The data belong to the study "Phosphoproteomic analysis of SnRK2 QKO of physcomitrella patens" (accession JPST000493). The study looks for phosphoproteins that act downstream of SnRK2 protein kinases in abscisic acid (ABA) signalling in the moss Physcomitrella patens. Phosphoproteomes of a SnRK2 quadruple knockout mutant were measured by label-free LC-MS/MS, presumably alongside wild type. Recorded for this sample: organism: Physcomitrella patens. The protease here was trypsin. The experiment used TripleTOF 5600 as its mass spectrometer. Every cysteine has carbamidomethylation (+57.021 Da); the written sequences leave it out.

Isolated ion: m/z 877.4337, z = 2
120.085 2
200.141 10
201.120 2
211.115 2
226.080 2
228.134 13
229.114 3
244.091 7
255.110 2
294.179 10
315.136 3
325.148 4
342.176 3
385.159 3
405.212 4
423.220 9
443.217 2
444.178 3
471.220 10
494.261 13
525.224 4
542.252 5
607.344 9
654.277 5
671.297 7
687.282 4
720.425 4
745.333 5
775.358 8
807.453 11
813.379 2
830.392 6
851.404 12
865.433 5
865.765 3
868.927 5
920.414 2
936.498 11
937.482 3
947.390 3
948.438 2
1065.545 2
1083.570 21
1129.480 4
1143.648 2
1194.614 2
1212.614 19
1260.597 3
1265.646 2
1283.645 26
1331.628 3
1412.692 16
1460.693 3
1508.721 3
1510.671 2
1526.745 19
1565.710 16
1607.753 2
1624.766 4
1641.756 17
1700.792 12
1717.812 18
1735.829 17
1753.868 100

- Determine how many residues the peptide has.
  Its length is 15 residues.

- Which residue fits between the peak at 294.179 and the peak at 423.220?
  The spacing comes out at 129.041. That corresponds to glutamate (E), residue mass 129.043.

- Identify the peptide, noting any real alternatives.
  NLNEAEFESLLAEFK
Est. probability: 99%
Close rivals: nothing close

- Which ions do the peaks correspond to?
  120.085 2 unassigned
200.141 10 a2
201.120 2 unassigned
211.115 2 unassigned
226.080 2 NE-H2O internal
228.134 13 b2
229.114 3 unassigned
244.091 7 NE internal
255.110 2 unassigned
294.179 10 y2
315.136 3 unassigned
325.148 4 b3-NH3
342.176 3 b3
385.159 3 unassigned
405.212 4 y3-H2O
423.220 9 y3
443.217 2 unassigned
444.178 3 unassigned
471.220 10 b4
494.261 13 y4
525.224 4 b5-NH3
542.252 5 b5
607.344 9 y5
654.277 5 b6-NH3
671.297 7 b6
687.282 4 unassigned
720.425 4 y6
745.333 5 unassigned
775.358 8 unassigned
807.453 11 y7
813.379 2 unassigned
830.392 6 unassigned
851.404 12 unassigned
865.433 5 unassigned
865.765 3 unassigned
868.927 5 precursor-NH3²⁺
920.414 2 unassigned
936.498 11 y8
937.482 3 unassigned
947.390 3 unassigned
948.438 2 unassigned
1065.545 2 y9-H2O
1083.570 21 y9
1129.480 4 unassigned
1143.648 2 unassigned
1194.614 2 y10-H2O
1212.614 19 y10
1260.597 3 b11
1265.646 2 y11-H2O
1283.645 26 y11
1331.628 3 b12
1412.692 16 y12
1460.693 3 b13
1508.721 3 y13-H2O
1510.671 2 unassigned
1526.745 19 y13
1565.710 16 unassigned
1607.753 2 b14
1624.766 4 unassigned
1641.756 17 unassigned
1700.792 12 unassigned
1717.812 18 unassigned
1735.829 17 unassigned
1753.868 100 precursor

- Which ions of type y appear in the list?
  y2, y3, y4, y5, y6, y7, y8, y9, y10, y11, y12 and y13.

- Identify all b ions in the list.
  b2, b3, b4, b5, b6, b11, b12, b13 and b14.